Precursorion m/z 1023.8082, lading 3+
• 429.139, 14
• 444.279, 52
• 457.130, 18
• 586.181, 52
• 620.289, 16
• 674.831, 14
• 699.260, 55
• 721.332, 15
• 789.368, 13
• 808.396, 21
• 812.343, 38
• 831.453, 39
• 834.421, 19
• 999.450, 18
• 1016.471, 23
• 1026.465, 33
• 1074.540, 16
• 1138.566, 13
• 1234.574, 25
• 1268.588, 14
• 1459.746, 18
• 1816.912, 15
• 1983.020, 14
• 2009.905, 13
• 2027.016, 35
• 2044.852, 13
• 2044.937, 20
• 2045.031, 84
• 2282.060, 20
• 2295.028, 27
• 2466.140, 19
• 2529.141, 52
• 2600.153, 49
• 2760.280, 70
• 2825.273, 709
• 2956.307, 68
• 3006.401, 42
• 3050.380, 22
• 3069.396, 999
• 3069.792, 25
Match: IMPQASFDQLHM[+15.9949]VSETVHDVLHAC[+57.0215]C[+57.0215]K
ID confidence: highly likely
Alternative assignments: none found
Mass error: +1.7 ppm | Explained intensity: 70% | Cleavages seen: 8 of 25 | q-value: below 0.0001 | Observed mass: 3068.403 Da | Stretches of unproven order: P3-Q4, S6-F7, D8-Q9, L10-H11, M12-V20, L21-K26
Matched peaks: {"3069.40": "parent", "2825.27": "y24", "2956.31": "y25", "2529.14": "y21", "2600.15": "y22", "1026.47": "y17^2", "2295.03": "y19", "2282.06": "b20", "1268.59": "b11"}

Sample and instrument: The proteins had been digested by trypsin. Acquisition instrument: timsTOF Pro.